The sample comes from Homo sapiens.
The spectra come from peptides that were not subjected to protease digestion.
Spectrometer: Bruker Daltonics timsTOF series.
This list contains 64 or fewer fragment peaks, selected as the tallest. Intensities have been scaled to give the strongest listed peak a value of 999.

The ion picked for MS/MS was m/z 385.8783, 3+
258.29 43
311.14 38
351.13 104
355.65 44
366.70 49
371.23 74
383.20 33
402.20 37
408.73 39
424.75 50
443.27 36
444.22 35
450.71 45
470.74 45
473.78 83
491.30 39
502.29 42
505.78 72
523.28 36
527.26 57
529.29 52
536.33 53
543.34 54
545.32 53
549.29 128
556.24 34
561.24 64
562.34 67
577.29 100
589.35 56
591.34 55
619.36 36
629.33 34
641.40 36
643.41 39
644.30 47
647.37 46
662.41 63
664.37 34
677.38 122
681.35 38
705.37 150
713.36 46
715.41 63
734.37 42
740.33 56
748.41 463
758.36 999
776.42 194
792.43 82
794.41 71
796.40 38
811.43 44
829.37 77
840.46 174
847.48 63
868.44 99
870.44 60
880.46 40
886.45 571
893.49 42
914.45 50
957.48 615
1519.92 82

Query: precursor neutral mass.
1154.613 Da; that is (m/z − 1.00728) times 3.

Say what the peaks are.
758.36 -> y5; 886.45 -> y6 +K; 957.48 -> y7 +A; 641.40 -> b6; 740.33 -> y5-H2O; 868.44 -> y6-H2O; 470.74 -> y7-NH3^2+; 443.27 -> int(AKSR); 577.29 -> int(SRFW)

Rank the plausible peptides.
VVAKSRFWY (confidence 0.95)